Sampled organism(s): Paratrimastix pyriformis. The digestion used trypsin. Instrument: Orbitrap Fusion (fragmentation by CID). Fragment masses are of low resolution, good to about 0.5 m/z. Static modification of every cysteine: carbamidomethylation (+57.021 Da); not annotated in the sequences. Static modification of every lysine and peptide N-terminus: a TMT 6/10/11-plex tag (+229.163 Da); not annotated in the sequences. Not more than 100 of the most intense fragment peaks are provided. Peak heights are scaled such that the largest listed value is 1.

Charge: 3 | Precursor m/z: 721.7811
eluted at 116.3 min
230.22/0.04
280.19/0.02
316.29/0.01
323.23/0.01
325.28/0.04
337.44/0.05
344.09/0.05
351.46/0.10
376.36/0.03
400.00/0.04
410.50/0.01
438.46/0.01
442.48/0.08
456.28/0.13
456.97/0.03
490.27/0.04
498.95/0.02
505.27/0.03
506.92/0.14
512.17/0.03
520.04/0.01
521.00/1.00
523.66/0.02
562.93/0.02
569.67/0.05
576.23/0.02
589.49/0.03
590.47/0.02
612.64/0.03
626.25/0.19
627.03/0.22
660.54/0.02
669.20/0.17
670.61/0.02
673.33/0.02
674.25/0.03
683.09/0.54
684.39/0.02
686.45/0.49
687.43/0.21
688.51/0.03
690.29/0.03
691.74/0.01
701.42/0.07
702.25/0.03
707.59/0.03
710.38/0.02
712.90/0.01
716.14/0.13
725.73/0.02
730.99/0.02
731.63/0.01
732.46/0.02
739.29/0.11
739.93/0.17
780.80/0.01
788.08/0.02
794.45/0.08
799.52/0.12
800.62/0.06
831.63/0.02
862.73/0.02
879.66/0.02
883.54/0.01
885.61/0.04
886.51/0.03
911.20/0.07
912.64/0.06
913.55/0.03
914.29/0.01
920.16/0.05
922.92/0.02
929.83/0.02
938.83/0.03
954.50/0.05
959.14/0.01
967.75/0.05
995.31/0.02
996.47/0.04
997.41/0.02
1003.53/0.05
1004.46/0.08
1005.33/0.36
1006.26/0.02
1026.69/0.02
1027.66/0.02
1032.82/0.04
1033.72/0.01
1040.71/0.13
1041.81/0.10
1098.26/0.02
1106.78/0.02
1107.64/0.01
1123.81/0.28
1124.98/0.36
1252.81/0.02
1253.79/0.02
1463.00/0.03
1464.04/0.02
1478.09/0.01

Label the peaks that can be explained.
  589.49 y5
  686.45 y6
  799.52 y7
  912.64 y8
  456.97 y8 2+
  1026.69 y9
  1123.81 y10
  627.03 y11 2+
  1463.00 y13
  701.42 b2
  351.46 b2 2+
  1040.71 b5
  521.00 b5 2+
  683.09 b8 2+
  739.93 b9 2+
  831.63 b11 2+
  938.83 b13 2+
  716.14 precursor-H2O 3+
  687.43 y6 iso1
  702.25 b2 iso1
  800.62 y7 iso1
  913.55 y8 iso1
  1041.81 b5 iso1
  1464.04 y13 iso1

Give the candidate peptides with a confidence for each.
NKPLEPNLLPSLTLR (very strong, 99%)

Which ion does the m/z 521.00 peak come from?
Peak m/z 521.00 -> b5 2+: the first 5 residues (NKPLE), charge 2+.

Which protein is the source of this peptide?
Eukaryotic translation initiation factor 3 subunit H (PAPYR_3760, A0ABQ8ULH4), residues 295 to 309.

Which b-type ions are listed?
b2, b5, b8, b9, b11 and b13.

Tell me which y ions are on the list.
y5, y6, y7, y8, y9, y10, y11 and y13.